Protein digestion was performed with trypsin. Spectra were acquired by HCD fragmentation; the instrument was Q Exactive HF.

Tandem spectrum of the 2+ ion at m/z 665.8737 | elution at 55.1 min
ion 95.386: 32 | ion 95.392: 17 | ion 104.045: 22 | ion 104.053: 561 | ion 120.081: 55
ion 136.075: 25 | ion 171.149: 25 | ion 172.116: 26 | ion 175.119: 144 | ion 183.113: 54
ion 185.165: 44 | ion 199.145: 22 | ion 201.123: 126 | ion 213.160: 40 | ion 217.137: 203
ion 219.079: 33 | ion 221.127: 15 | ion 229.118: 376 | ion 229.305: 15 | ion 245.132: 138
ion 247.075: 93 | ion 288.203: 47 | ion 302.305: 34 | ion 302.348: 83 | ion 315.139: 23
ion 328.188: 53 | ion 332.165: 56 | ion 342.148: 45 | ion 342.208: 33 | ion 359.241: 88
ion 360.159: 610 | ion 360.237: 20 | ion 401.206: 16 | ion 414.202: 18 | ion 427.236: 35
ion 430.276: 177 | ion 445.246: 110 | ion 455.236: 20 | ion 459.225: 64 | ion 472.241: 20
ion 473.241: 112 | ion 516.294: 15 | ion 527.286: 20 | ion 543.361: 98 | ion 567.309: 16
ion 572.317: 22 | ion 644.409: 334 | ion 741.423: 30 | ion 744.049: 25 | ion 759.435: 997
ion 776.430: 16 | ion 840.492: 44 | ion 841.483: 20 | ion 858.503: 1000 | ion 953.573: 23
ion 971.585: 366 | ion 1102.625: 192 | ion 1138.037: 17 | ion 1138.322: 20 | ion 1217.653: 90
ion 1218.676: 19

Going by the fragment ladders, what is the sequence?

For the precursor at m/z 665.8737 in charge state 2+, the neutral mass is 1329.733 Da.

Take water plus a proton (19.018) as the start and read the y series from the C-terminus:
y1 175.119: +156.101 = R
y2 288.203: +113.084 = L/I
y3 359.241: +71.038 = A
y4 430.276: +71.035 = A
y5 543.361: +113.085 = L/I
y6 644.409: +101.048 = T
y7 759.435: +115.026 = D
y8 858.503: +99.068 = V
y9 971.585: +113.082 = L/I
y10 1102.625: +131.040 = M
y11 1217.653: +115.028 = D
Remainder from the last y ion to MH+: 113.09 = L/I

Stepping through the b ions from the N-terminus, beginning from a proton (1.007):
b2 229.118: +228.111 = perhaps D + L/I, or E + V, or M + P (order unknown)
b3 360.159: +131.041 = M
b4 473.241: +113.082 = L/I

The peptide matched here is LDMLVDTLAALR; its mass is calculated as 1329.733 Da. The masses do not tell L from I, so that choice is not read from the ladders.

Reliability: very high
Fragment annotation:
104.053: imm(M)
175.119: y(1)
185.165: int(LV-CO)
201.123: a(2)
213.160: int(LV)
217.137: int(ML-CO)
219.079: int(DM-CO)
229.118: b(2)
245.132: int(ML)
247.075: int(DM)
288.203: y(2)
328.188: int(LVD)
332.165: a(3)
342.148: b(3)-H2O
359.241: y(3)
360.159: b(3)
401.206: int(DTLA)
430.276: y(4)
445.246: a(4)
455.236: b(4)-H2O
459.225: int(DMLV)
473.241: b(4)
543.361: y(5)
644.409: y(6)
741.423: y(7)-H2O
759.435: y(7)
840.492: y(8)-H2O
841.483: y(8)-NH3
858.503: y(8)
953.573: y(9)-H2O
971.585: y(9)
1102.625: y(10)
1217.653: y(11)